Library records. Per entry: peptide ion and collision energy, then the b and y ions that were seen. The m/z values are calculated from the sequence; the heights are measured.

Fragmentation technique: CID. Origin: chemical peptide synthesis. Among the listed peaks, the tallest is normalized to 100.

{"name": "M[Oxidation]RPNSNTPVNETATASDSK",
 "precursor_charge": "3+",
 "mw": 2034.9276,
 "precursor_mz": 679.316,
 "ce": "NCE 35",
 "mz": [234.145, 258.123, 304.144, 349.172, 358.661, 401.197, 409.185, 436.204, 455.212, 457.711, 507.241, 512.233, 515.240, 564.267, 602.271, 608.289, 610.294, 628.788, 660.818, 714.830, 716.314, 717.839, 761.355, 765.354, 780.373, 800.873, 817.362, 818.376, 844.389, 866.903, 901.902, 909.416, 914.415, 945.418, 1013.483, 1023.459, 1122.527, 1127.526, 1219.580],
 "intensity": [11, 2, 4, 5, 2, 2, 33, 22, 1, 5, 36, 10, 4, 14, 9, 44, 100, 43, 15, 20, 15, 8, 2, 13, 40, 7, 63, 27, 9, 8, 9, 16, 2, 2, 12, 27, 4, 1, 19],
 "assignment": ["y_2", "b_4^2+", "b_2", "y_3", "b_6^2+", "b_3", "b_7^2+", "y_4", "y_9^2+", "b_8^2+", "y_5", "y_10^2+", "b_4", "b_10^2+", "b_5", "y_6", "y_12^2+", "b_11^2+", "y_13^2+", "b_13^2+", "b_6", "y_14^2+", "y_15^2+", "b_14^2+", "y_8", "b_15^2+", "b_7", "y_16^2+", "b_16^2+", "y_17^2+", "b_17^2+", "y_9", "b_8", "b_18^2+", "b_9", "y_10", "y_11", "b_10", "y_12"]}

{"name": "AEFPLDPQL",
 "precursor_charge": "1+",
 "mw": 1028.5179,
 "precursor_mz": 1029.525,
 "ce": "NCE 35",
 "mz": [357.213, 445.208, 472.240, 558.292, 673.319, 682.377, 770.372, 829.445, 898.430],
 "intensity": [40, 2, 11, 1, 58, 100, 1, 58, 30],
 "assignment": ["y_3", "b_4", "y_4", "b_5", "b_6", "y_6", "b_7", "y_7", "b_8"]}

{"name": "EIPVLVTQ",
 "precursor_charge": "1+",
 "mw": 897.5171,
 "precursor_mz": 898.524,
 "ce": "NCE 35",
 "mz": [439.255, 460.277, 552.339, 651.408, 656.398, 752.455, 769.482],
 "intensity": [4, 8, 17, 92, 100, 41, 2],
 "assignment": ["b_4", "y_4", "b_5", "b_6", "y_6", "b_7", "y_7"]}

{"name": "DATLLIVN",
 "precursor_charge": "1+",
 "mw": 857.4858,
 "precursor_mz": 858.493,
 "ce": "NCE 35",
 "mz": [401.203, 458.297, 514.287, 571.381, 627.371, 672.429, 726.440],
 "intensity": [5, 3, 35, 2, 90, 2, 100],
 "assignment": ["b_4", "y_4", "b_5", "y_5", "b_6", "y_6", "b_7"]}

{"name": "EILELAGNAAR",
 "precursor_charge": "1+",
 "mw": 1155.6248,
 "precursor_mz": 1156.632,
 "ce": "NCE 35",
 "mz": [356.218, 431.236, 485.261, 488.258, 559.295, 598.345, 669.382, 672.379, 726.403, 801.421, 840.446, 911.483, 914.505, 982.520, 1027.589],
 "intensity": [7, 4, 5, 6, 7, 2, 7, 100, 2, 8, 5, 13, 7, 5, 71],
 "assignment": ["b_3", "y_4", "b_4", "y_5", "y_6", "b_5", "b_6", "y_7", "b_7", "y_8", "b_8", "b_9", "y_9", "b_10", "y_10"]}

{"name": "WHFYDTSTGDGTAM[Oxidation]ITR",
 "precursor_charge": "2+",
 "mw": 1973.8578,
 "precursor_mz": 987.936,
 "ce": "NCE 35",
 "mz": [324.146, 389.251, 440.713, 469.224, 471.214, 519.719, 519.748, 536.286, 548.230, 563.264, 605.744, 607.323, 613.788, 634.277, 671.301, 708.371, 720.297, 749.304, 752.833, 765.392, 793.814, 826.367, 850.352, 880.419, 894.896, 900.880, 937.384, 1038.432, 1095.453, 1125.521, 1210.480, 1226.568, 1341.595, 1368.549, 1439.586, 1504.658, 1586.622, 1651.727, 1699.706, 1800.753],
 "intensity": [65, 6, 6, 6, 71, 85, 15, 18, 3, 6, 3, 15, 15, 35, 12, 6, 12, 44, 15, 100, 9, 12, 76, 26, 71, 15, 59, 35, 12, 97, 59, 82, 44, 9, 15, 65, 9, 97, 74, 9],
 "assignment": ["b_2", "y_3", "y_8^2+", "y_9^2+", "b_3", "b_8^2+", "y_10^2+", "y_4", "b_9^2+", "y_11^2+", "b_10^2+", "y_5", "y_12^2+", "b_4", "y_13^2+", "y_6", "b_13^2+", "b_5", "y_14^2+", "y_7", "b_14^2+", "y_15^2+", "b_6", "y_8", "y_16^2+", "b_16^2+", "b_7", "b_8", "b_9", "y_11", "b_10", "y_12", "y_13", "b_12", "b_13", "y_14", "b_14", "y_15", "b_15", "b_16"]}

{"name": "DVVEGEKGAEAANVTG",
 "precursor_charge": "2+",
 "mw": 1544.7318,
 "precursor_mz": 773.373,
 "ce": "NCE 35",
 "mz": [390.198, 443.214, 459.238, 461.235, 532.273, 543.259, 578.778, 616.791, 629.278, 635.799, 661.315, 666.326, 685.333, 715.860, 732.352, 735.857, 757.373, 789.374, 885.431, 917.469, 1014.474, 1085.511, 1103.533, 1156.548, 1232.575, 1270.591, 1369.659],
 "intensity": [4, 1, 2, 2, 4, 3, 3, 1, 3, 21, 4, 3, 100, 2, 1, 44, 4, 1, 5, 2, 11, 8, 2, 20, 1, 4, 4],
 "assignment": ["y_4", "b_4", "y_10^2+", "y_5", "y_6", "b_11^2+", "b_12^2+", "y_13^2+", "b_6", "b_13^2+", "y_7", "y_14^2+", "b_14^2+", "y_15^2+", "y_8", "b_15^2+", "b_7", "y_9", "b_9", "y_10", "b_10", "b_11", "y_12", "b_12", "y_13", "b_13", "b_14"]}

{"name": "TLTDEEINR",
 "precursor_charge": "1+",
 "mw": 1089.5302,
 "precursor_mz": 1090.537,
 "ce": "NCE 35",
 "mz": [402.246, 531.289, 560.256, 660.331, 689.299, 775.358, 802.383, 876.406, 989.490],
 "intensity": [11, 22, 1, 100, 4, 6, 4, 6, 2],
 "assignment": ["y_3", "y_4", "b_5", "y_5", "b_6", "y_6", "b_7", "y_7", "y_8"]}